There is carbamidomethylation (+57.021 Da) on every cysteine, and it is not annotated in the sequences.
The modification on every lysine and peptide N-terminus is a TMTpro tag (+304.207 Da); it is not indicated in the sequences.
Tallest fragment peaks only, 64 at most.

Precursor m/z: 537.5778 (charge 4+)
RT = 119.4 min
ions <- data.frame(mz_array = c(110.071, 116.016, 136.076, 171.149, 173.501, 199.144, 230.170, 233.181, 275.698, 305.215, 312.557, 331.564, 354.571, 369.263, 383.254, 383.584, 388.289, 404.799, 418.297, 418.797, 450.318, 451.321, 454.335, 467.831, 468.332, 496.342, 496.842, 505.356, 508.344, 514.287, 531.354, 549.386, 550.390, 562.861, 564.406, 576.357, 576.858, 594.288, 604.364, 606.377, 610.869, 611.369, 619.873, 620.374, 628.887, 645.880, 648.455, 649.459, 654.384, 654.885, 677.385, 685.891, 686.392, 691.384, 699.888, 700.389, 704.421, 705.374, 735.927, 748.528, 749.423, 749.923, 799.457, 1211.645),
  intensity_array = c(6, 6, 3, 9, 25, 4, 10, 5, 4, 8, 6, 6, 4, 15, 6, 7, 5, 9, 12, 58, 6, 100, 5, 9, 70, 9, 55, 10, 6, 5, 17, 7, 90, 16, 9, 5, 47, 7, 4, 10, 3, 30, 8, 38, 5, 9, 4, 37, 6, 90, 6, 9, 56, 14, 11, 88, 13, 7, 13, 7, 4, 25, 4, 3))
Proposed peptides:
1. KVVGCSCVVVK 0.99
PTMs: only the fixed ones
Elemental formula: C76[13C]21H170N18[15N]6O24S2
Theoretical neutral mass: 2146.2788 Da
Bonds covered: 10 of 10
Protein: Small ribosomal subunit protein eS12 (Rps12, P63323)
Location: 102-112
Observed mass: 2146.282 Da
Order not shown by the fragments: none
Peak annotations:
VV-CO internal: 171.149
VV internal: 199.144
y(2) 2+: 275.698
intact tag: 305.215
b(1) 2+: 369.263
b(2) 2+: 418.797
y(1): 451.321
b(3) 2+: 468.332
b(4) 2+: 496.842
y(2): 550.390
b(5) 2+: 576.858
b(6)-H2O 2+: 611.369
b(6) 2+: 620.374
y(3): 649.459
b(7)-H2O 2+: 691.384
b(7) 2+: 700.389
y(4): 748.528
b(8) 2+: 749.923
b(9) 2+: 799.457

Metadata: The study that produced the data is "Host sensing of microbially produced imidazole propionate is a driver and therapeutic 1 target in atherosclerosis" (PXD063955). The sample analysed here came from Mus musculus. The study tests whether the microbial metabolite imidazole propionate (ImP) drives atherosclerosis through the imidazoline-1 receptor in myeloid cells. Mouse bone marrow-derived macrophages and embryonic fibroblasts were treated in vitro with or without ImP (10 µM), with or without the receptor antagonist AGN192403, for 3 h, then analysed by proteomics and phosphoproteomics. Cleaved with trypsin. Instrument: Orbitrap Fusion, HCD.